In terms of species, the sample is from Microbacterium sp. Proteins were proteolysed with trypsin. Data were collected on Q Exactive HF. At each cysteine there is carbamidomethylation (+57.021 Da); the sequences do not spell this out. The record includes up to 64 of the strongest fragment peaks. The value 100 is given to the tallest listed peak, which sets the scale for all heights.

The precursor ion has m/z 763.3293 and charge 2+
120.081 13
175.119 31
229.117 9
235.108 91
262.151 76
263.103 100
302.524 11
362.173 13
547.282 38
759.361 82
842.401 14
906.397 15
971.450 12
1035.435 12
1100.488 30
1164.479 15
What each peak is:
ion	m/z
y1	175.119
y2	262.151
y5	547.282
y7	759.361
y8	906.397
y9	1035.435
y10	1164.479
b2	263.103
b3	362.173
y8-CH4SO	842.401
y10-CH4SO	1100.488
a2	235.108
VE internal	229.117
imm F	120.081
Leading candidate: DFVEEM[Oxidation]PDGLDSR
Assignment confidence: confident
PTMs: oxidation on M6 | Molecular formula: C63H96N16O26S | Monoisotopic mass: 1524.6402 Da | Precursor mass error: +2.5 ppm